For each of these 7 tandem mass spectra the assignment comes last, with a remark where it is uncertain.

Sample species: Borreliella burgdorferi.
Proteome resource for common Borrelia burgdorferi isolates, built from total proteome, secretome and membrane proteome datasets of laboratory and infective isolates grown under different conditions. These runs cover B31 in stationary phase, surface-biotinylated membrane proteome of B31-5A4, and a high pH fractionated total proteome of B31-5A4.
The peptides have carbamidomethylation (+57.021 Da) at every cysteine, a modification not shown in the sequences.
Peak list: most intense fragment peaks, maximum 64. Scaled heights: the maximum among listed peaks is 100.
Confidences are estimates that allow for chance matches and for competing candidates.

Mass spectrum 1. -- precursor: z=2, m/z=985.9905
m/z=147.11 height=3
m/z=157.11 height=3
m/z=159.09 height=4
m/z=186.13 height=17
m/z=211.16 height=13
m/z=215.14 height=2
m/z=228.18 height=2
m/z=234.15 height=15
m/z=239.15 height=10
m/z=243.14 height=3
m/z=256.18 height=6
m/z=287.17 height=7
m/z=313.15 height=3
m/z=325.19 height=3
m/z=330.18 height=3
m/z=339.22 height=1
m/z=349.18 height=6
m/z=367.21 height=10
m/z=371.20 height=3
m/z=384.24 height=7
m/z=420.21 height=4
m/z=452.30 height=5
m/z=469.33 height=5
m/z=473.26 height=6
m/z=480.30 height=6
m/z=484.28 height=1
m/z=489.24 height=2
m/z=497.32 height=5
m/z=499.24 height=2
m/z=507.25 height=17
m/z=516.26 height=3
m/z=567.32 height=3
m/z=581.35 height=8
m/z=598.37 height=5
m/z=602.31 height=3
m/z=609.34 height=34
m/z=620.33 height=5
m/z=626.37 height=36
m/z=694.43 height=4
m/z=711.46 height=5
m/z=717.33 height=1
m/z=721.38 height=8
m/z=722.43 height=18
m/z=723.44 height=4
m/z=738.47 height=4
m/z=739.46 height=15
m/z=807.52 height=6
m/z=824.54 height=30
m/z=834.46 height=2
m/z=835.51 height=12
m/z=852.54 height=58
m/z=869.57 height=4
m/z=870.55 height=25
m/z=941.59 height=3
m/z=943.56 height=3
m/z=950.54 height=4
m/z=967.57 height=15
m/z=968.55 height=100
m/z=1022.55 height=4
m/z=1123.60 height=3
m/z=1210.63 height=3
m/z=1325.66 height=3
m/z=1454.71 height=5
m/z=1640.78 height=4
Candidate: none found
Observed mass: 1969.966 Da

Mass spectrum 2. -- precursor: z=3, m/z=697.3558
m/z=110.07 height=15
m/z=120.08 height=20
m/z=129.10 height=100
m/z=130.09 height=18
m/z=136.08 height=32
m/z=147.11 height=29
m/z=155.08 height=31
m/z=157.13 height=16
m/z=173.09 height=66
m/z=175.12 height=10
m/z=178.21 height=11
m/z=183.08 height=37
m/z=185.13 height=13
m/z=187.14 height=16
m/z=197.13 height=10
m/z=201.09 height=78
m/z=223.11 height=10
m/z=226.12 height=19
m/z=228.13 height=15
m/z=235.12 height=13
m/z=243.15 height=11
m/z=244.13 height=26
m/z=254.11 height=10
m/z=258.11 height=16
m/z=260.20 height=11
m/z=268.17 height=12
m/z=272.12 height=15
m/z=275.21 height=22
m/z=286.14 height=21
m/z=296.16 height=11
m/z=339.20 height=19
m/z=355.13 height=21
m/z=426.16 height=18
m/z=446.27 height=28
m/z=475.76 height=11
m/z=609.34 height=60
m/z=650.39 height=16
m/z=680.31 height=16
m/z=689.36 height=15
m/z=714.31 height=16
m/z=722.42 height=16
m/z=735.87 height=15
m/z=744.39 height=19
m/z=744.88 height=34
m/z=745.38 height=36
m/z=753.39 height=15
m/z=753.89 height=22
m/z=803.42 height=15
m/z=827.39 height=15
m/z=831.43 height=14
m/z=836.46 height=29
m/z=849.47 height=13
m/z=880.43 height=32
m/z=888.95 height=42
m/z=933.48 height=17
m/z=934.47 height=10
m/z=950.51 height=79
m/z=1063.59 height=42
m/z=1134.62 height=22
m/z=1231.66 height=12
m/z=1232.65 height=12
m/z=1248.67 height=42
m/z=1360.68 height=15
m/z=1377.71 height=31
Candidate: EALN(deam)GVQENAINNLYGNKK
How sure: 98%
Runners-up: nothing close
Calculated monoisotopic mass: 2089.0440 Da | Observed mass: 2089.046 Da | Stretches of unproven order: E1-A2, G5-V6, G16-N17
Peak annotations: 147.11 is y1, 275.21 is y2, 446.27 is y4, 609.34 is y5, 722.42 is y6, 836.46 is y7, 950.51 is y8, 475.76 is y8(2+), 1063.59 is y9, 1134.62 is y10, 1248.67 is y11, 1377.71 is y12, 689.36 is y12(2+), 753.39 is y13(2+), 831.43 is y15(2+), 888.95 is y16(2+), 201.09 is b2, 129.10 is y1-H2O, 130.09 is y1-NH3, 933.48 is y8-NH3, 1360.68 is y12-NH3, 744.39 is y13-H2O(2+), 744.88 is y13-NH3(2+), 880.43 is y16-NH3(2+), 183.08 is b2-H2O, 296.16 is b3-H2O, 173.09 is a2, 157.13 is internal AL-CO, 185.13 is internal AL, 228.13 is internal VQ, 243.15 is internal NK, 258.11 is internal QE, 272.12 is internal N(deam)GV, 286.14 is internal LN(deam)G, 136.08 is immonium Y, 745.38 is y13-NH3(2+) iso1, 753.89 is y13(2+) iso1, 934.47 is y8-NH3 iso1

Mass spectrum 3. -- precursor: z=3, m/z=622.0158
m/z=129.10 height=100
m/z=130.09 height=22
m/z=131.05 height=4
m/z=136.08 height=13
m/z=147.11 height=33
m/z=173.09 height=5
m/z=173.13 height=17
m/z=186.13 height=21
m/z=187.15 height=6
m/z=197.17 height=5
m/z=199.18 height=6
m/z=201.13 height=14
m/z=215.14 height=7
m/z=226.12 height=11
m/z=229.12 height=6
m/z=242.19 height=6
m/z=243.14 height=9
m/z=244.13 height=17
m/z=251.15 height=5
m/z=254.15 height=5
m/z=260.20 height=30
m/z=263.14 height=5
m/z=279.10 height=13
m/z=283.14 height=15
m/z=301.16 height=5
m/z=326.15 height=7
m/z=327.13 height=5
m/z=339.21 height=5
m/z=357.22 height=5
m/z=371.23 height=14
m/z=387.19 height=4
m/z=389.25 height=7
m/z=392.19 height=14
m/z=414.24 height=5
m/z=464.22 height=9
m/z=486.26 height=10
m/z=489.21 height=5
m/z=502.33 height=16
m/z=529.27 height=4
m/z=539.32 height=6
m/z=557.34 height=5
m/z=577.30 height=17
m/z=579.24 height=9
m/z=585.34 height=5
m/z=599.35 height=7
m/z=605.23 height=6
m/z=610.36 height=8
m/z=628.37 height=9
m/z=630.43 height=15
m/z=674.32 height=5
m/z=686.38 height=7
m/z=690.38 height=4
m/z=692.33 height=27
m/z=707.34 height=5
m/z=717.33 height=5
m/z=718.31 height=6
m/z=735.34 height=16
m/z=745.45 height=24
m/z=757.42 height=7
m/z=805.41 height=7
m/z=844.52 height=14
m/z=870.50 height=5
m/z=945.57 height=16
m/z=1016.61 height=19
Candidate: (ac)-DGKYDLIATVDKLELK as its M+1 isotope
How sure: 99%
Runners-up: nothing close
Calculated monoisotopic mass: 1862.0037 Da | Observed mass: 1863.026 Da (M+1 peak) | Stretches of unproven order: D1-I7
Peak annotations: 147.11 is y1, 260.20 is y2, 389.25 is y3, 502.33 is y4, 630.43 is y5, 745.45 is y6, 844.52 is y7, 945.57 is y8, 1016.61 is y9, 129.10 is y1-H2O, 130.09 is y1-NH3, 242.19 is y2-H2O, 371.23 is y3-H2O, 357.22 is internal DKL, 387.19 is internal ATVD, 392.19 is internal YDL, 464.22 is internal GKYD, 486.26 is internal DKLE, 136.08 is immonium Y

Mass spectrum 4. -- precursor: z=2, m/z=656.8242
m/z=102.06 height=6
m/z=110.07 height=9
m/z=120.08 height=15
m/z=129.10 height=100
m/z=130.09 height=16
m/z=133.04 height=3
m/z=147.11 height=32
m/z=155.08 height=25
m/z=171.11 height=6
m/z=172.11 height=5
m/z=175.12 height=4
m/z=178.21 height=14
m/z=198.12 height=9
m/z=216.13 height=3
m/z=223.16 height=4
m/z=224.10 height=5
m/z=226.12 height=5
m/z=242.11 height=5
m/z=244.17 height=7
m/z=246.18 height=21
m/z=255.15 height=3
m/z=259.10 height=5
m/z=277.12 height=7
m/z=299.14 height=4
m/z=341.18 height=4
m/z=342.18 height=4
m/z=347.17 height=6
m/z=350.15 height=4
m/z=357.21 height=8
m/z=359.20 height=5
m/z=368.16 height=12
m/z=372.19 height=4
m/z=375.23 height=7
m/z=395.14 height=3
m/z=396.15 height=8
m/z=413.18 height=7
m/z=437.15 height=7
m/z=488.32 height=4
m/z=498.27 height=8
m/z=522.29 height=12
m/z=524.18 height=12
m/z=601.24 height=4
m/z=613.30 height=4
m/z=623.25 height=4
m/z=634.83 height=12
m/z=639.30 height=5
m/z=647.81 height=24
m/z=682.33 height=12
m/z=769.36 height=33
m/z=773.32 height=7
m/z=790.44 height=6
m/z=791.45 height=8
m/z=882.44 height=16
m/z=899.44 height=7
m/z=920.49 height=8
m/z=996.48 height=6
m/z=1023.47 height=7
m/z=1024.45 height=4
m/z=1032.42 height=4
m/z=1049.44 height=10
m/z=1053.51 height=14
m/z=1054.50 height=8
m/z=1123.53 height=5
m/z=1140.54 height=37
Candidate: not identified
Observed mass: 1311.634 Da

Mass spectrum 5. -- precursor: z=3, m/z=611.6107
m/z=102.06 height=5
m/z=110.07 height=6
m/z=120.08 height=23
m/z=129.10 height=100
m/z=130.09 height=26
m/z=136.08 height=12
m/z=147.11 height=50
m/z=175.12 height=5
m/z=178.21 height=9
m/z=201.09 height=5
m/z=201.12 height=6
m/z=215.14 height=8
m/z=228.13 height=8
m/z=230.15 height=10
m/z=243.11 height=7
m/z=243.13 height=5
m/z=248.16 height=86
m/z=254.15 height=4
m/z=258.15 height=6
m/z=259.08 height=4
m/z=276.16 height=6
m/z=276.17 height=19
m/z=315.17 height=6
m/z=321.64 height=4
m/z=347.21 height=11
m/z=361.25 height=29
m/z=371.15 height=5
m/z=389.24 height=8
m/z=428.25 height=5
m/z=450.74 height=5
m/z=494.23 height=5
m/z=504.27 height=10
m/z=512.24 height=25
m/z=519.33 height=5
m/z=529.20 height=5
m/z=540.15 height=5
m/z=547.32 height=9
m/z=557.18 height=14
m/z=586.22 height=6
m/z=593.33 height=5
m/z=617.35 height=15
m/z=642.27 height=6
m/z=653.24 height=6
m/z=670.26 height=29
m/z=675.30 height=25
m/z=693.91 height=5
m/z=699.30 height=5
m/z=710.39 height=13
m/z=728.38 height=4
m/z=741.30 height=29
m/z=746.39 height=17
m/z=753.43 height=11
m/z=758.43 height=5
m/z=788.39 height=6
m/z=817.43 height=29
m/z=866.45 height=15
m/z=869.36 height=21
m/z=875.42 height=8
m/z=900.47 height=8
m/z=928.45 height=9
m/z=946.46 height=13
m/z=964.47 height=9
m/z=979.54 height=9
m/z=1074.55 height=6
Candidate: (ac)-N(deam)M(ox)HDLAQM(ox)AEIDLEK
How sure: 90%
Runners-up: nothing close
Calculated monoisotopic mass: 1831.7968 Da | Observed mass: 1831.810 Da | Stretches of unproven order: N1-Q7
Peak annotations: 147.11 is y1, 276.16 is y2, 389.24 is y3, 504.27 is y4, 617.35 is y5, 746.39 is y6, 817.43 is y7, 964.47 is y8, 129.10 is y1-H2O, 130.09 is y1-NH3, 258.15 is y2-H2O, 728.38 is y6-H2O, 900.47 is y8-CH4SO, 946.46 is y8-H2O, 102.06 is immonium E, 110.07 is immonium H

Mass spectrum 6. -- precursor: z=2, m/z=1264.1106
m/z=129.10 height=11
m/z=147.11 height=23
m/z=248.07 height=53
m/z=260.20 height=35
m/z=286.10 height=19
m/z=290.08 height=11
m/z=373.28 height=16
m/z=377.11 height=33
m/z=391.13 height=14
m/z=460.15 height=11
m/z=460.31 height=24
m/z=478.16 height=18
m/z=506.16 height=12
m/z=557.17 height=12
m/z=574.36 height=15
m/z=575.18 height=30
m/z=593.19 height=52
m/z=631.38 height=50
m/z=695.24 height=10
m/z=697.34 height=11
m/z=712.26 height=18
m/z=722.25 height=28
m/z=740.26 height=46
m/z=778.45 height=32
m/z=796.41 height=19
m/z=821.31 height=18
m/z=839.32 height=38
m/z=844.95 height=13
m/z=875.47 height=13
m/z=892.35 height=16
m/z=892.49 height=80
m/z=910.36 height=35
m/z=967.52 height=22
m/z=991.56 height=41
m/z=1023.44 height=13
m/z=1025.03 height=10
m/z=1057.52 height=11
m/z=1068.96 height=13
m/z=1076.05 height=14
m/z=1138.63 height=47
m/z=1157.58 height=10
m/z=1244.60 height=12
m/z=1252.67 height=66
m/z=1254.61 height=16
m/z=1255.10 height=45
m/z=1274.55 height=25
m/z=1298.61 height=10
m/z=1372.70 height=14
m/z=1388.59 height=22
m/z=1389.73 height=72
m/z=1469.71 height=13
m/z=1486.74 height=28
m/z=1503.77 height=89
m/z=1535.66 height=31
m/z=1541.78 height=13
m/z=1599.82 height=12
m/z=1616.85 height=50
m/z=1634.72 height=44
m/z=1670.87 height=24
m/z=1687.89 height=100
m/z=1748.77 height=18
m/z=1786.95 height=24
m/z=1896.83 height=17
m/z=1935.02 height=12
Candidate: SCETDFVALNHNFVNFGNSLIK as its M+1 isotope
How sure: 99%
Runners-up: nothing close
Calculated monoisotopic mass: 2525.2009 Da | Observed mass: 2526.207 Da (M+1 peak) | Stretches of unproven order: S1-C2
Peak annotations: 147.11 is y1, 260.20 is y2, 373.28 is y3, 460.31 is y4, 574.36 is y5, 631.38 is y6, 778.45 is y7, 892.49 is y8, 991.56 is y9, 1138.63 is y10, 1252.67 is y11, 1389.73 is y12, 1503.77 is y13, 1616.85 is y14, 1687.89 is y15, 1786.95 is y16, 967.52 is y17(2+), 1025.03 is y18(2+), 248.07 is b2, 377.11 is b3, 478.16 is b4, 593.19 is b5, 740.26 is b6, 839.32 is b7, 910.36 is b8, 1023.44 is b9, 1274.55 is b11, 1388.59 is b12, 1535.66 is b13, 1634.72 is b14, 1748.77 is b15, 129.10 is y1-H2O, 875.47 is y8-NH3, 1372.70 is y12-NH3, 1486.74 is y13-NH3, 1599.82 is y14-NH3, 1670.87 is y15-NH3, 460.15 is b4-H2O, 575.18 is b5-H2O, 722.25 is b6-H2O, 821.31 is b7-H2O, 892.35 is b8-H2O, 1068.96 is b19-NH3(2+), 712.26 is a6, 1254.61 is p-H2O(2+), 1255.10 is p-NH3(2+), 290.08 is internal CE, 391.13 is internal CET, 506.16 is internal CETD

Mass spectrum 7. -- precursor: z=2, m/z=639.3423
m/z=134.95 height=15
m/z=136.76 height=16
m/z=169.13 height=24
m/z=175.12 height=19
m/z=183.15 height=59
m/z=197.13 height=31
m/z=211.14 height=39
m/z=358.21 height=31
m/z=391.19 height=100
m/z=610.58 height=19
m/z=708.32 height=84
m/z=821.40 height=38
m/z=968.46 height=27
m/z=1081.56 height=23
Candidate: VPLFITTN(deam)SER
How sure: 99%
Runners-up: nothing close
Calculated monoisotopic mass: 1276.6663 Da | Observed mass: 1276.670 Da | Stretches of unproven order: V1-P2, T6-N8, S9-E10
Peak annotations: 175.12 is y1, 391.19 is y3, 708.32 is y6, 821.40 is y7, 968.46 is y8, 1081.56 is y9, 197.13 is b2, 169.13 is a2, 183.15 is internal PL-CO, 211.14 is internal PL, 358.21 is internal PLF